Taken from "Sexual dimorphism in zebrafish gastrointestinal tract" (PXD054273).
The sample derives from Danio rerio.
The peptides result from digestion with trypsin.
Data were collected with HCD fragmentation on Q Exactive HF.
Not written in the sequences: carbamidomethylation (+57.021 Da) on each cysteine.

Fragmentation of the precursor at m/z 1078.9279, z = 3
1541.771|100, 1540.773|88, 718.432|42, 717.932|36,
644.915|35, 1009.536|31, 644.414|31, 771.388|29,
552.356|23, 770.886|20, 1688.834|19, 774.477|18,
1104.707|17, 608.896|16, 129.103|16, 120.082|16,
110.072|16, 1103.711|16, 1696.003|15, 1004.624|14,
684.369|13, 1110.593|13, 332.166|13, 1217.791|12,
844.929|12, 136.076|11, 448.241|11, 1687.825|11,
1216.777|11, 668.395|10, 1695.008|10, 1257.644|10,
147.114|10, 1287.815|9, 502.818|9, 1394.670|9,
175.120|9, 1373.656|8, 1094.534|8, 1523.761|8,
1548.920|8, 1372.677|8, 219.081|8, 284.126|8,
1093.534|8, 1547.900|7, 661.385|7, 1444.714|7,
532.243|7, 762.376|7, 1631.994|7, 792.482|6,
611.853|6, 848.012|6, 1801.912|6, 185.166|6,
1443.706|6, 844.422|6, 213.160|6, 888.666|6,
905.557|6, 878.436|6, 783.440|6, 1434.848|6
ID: KILSHNVIVVIAM[Oxidation]LFPADFTPEVHVSVDK, 0.99
Modifications: oxidation on M13; Formula: C150H240N36O41S; Theoretical neutral mass: 3233.7522 Da; Precursor mass error: +3.0 ppm; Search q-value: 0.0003; Neutral mass: 3233.762 Da; Order taken from the database: K1-V7, P21-E22, H24-V25, S26-D28
Fragment matches: y_14+ 13C 1541.771, y_14+ 1540.773, b_13++ 13C 718.432, b_13++ 717.932, b_12++ 13C 644.915, y_9+ 1009.536, b_12++ 644.414, y_14++ 13C 771.388, b_10++ 552.356, y_14++ 770.886, y_15+ 13C 1688.834, b_14++ 774.477, b_10+ 13C 1104.707, b_11++ 608.896, y_1-H2O+ 129.103, imm F 120.082, imm H 110.072, b_10+ 1103.711, b_15+ 13C 1696.003, b_9+ 1004.624, y_6+ 684.369, y_10+ 1110.593, int. IAM[Oxidation] 332.166, b_11+ 13C 1217.791, y_4+ 448.241, y_15+ 1687.825, b_11+ 1216.777, b_15+ 1695.008, y_11+ 1257.644, y_1+ 147.114, b_12+ 1287.815, b_9++ 502.818, y_14-NH3+ 1523.761, y_12+ 1372.677, int. AM[Oxidation] 219.081, int. PAD 284.126, y_13+ 13C 1444.714, int. PADFT 532.243, y_14-NH3++ 762.376, b_7+ 792.482, b_15++ 848.012, int. VI-CO 185.166, y_13+ 1443.706, y_15++ 844.422, int. VI 213.160, b_8+ 905.557, y_7+ 783.440, b_13+ 1434.848